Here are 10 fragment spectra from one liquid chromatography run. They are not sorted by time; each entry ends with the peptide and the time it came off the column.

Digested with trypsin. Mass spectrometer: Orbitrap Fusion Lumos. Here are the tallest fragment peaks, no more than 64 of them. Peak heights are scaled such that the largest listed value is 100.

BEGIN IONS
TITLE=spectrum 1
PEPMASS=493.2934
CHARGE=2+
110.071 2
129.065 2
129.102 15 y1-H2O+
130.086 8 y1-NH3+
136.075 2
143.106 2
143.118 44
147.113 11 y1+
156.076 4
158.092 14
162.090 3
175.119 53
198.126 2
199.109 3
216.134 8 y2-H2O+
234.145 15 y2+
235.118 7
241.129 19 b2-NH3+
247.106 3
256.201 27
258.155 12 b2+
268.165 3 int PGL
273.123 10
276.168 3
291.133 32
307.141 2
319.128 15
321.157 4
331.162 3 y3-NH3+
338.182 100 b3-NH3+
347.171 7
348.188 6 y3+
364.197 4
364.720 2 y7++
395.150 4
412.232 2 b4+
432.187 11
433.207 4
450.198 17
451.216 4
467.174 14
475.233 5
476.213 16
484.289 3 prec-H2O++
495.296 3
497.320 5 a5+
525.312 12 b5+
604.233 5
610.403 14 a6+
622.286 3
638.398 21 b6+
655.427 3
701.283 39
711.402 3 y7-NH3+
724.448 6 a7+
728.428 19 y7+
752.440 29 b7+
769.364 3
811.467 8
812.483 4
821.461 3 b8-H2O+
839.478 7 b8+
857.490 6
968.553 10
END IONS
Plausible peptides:
1. TRPGLLNSK: high
Elution time: 4.6 minutes

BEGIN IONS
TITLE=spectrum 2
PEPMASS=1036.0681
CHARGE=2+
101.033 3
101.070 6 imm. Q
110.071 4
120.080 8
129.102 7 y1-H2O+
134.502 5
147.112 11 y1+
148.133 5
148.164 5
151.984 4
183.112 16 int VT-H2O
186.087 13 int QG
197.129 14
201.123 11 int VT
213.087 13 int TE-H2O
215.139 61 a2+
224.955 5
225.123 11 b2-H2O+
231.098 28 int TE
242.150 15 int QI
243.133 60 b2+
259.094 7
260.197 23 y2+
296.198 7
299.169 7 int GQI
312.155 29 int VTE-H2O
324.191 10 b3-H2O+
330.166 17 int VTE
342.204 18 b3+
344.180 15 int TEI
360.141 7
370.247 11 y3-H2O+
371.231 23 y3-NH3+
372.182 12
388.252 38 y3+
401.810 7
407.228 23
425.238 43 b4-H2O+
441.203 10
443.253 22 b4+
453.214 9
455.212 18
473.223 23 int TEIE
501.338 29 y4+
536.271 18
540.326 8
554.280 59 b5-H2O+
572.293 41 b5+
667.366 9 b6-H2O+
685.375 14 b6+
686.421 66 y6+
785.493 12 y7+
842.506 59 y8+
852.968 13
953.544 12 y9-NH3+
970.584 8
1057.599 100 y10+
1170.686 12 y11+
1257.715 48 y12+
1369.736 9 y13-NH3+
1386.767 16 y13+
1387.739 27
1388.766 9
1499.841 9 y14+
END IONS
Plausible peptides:
1. EIVTEIESISQGVGQIQLK: high
Elution time: 15.8 minutes

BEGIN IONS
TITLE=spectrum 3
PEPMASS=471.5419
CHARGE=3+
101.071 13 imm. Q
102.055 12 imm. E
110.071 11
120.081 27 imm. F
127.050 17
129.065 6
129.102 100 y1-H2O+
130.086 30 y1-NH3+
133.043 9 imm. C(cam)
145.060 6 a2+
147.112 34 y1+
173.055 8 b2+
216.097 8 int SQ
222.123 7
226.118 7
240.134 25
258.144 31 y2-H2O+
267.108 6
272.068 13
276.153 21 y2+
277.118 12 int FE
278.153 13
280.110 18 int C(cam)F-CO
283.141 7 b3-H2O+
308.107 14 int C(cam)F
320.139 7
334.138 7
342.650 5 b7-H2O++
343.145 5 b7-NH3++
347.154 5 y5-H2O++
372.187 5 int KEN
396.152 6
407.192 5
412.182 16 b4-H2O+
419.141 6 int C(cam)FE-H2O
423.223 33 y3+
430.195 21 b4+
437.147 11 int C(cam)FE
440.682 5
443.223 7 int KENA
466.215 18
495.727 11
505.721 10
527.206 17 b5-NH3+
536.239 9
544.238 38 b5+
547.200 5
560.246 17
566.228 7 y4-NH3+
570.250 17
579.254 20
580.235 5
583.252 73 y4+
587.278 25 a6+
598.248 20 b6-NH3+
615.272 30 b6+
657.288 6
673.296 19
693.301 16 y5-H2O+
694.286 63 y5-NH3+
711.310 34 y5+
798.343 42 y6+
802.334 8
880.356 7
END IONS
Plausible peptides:
1. GDKENASQC(cam)FEK: high
Elution time: 3.6 minutes

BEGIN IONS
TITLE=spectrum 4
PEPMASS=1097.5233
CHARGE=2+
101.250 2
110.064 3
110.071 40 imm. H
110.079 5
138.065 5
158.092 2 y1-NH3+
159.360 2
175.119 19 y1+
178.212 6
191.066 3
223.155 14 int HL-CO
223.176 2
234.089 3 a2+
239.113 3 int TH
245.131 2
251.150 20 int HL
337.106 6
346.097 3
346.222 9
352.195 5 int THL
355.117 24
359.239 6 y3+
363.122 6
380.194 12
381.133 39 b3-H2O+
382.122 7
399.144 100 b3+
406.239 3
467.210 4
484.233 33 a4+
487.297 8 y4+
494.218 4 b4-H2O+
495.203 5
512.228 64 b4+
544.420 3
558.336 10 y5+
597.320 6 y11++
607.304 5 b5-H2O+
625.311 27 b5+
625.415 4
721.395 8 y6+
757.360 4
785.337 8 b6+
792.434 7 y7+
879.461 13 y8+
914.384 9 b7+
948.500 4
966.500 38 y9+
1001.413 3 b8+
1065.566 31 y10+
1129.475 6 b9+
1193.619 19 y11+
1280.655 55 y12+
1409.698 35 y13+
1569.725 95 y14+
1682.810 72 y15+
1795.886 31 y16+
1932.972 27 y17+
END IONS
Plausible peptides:
1. C(cam)THLLC(cam)ESQVSSAYAQAIR: high
Elution time: 9.9 minutes

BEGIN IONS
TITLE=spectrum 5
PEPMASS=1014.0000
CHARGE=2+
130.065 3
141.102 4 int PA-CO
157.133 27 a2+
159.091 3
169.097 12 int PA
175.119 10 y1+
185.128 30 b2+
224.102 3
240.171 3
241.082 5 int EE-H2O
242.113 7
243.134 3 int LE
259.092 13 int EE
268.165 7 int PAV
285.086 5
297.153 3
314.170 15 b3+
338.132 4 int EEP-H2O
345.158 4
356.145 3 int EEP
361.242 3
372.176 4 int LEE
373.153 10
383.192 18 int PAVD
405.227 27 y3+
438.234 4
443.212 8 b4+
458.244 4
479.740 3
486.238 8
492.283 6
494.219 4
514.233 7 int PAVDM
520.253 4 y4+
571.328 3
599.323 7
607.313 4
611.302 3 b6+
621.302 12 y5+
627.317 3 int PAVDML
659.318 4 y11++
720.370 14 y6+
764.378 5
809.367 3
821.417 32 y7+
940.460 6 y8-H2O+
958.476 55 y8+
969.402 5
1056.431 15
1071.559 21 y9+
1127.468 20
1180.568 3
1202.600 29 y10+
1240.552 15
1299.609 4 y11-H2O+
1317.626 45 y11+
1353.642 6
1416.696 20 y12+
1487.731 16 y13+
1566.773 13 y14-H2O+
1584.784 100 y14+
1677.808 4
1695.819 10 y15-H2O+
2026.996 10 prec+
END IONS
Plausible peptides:
1. ALEEPAVDMLHTVTDMVR: high
Elution time: 15.4 minutes

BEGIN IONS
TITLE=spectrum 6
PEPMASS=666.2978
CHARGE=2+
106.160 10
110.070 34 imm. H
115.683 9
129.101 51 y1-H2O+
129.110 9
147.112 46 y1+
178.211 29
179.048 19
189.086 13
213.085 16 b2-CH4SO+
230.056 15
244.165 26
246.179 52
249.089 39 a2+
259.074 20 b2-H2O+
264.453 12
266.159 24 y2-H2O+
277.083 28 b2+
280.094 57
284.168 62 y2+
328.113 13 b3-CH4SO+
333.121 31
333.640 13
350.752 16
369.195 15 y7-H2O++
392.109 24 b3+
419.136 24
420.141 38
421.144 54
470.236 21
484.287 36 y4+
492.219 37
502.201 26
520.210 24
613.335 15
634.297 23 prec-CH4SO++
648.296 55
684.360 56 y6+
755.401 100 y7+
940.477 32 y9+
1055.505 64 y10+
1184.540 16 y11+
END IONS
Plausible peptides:
1. M(ox)EDGQAAESLHK: high
Elution time: 3.6 minutes

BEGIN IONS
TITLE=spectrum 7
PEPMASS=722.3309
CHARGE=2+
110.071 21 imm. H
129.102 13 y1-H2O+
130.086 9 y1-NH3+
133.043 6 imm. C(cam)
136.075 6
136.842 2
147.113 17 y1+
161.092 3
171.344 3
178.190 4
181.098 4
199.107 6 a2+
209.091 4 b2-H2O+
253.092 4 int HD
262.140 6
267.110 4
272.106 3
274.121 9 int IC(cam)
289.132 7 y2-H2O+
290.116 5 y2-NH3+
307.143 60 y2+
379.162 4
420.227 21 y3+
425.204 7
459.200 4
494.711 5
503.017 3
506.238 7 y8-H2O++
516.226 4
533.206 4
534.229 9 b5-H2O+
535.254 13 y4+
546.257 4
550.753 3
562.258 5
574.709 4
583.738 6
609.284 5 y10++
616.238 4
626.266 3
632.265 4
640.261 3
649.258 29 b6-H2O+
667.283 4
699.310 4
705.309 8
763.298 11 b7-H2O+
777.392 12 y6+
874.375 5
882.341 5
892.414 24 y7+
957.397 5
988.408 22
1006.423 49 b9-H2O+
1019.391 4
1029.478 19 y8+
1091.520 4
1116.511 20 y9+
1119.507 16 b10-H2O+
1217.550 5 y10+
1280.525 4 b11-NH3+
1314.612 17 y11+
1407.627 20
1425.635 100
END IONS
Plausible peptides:
1. EPTSHDNKDIC(cam)K: high
Elution time: 2.5 minutes

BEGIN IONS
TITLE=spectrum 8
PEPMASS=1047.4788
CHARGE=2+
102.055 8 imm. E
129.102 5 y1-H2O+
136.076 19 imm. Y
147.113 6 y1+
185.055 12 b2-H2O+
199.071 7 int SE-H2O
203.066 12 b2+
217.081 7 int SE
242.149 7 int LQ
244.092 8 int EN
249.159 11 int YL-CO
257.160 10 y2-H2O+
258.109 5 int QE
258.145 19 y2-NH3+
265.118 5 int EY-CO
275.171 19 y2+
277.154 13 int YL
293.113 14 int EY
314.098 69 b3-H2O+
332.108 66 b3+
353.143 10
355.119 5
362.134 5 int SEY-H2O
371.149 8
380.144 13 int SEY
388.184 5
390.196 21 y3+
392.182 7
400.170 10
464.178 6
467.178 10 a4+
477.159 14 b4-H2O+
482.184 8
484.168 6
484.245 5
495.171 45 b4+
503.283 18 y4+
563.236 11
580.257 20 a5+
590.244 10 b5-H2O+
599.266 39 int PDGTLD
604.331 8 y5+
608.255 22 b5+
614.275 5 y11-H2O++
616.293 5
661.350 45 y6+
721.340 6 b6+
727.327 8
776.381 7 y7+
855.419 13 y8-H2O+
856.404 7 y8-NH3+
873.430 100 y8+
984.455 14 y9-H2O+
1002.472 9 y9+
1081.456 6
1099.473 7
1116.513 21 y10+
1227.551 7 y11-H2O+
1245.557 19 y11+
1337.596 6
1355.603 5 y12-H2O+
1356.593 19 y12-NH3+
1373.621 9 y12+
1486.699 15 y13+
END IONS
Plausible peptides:
1. DSEYLLQENEPDGTLDQK: high
Elution time: 11.2 minutes

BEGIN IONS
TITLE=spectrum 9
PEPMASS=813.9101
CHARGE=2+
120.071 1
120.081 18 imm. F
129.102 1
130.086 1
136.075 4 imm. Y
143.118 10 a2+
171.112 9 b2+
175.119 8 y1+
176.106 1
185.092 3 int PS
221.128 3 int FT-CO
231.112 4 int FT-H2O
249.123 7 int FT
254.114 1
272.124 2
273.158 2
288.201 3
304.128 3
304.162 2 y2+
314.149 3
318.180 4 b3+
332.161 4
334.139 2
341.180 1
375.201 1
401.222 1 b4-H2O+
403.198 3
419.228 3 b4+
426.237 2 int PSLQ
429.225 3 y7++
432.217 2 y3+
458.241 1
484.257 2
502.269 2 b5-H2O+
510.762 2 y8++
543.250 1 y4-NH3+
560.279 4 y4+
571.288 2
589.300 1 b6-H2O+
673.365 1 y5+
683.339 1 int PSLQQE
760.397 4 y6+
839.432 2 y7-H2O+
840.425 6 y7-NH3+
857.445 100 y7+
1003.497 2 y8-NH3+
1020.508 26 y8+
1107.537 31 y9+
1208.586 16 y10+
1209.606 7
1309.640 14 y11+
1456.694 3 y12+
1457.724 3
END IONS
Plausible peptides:
1. AVFTTSYPSLQQER: high
Elution time: 10.4 minutes

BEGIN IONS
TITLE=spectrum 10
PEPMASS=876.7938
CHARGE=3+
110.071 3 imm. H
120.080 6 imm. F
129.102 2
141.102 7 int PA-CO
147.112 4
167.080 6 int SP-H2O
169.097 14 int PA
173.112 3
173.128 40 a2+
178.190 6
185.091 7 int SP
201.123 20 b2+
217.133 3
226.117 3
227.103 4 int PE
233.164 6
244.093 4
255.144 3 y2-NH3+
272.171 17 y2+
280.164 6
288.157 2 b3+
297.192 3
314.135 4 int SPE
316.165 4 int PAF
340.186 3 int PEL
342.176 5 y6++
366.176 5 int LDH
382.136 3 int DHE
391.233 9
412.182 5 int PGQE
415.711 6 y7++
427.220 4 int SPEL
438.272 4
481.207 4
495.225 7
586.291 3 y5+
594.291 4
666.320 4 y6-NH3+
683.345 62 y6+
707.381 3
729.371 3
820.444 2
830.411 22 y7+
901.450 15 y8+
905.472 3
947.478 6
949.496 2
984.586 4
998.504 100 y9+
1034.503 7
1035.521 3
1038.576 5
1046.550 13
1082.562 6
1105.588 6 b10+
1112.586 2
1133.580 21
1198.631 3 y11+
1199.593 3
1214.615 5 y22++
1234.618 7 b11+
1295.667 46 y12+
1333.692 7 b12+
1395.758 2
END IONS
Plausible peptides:
1. TVSPELILDHEVPSLPAFPGQEPR: high
Elution time: 15.3 minutes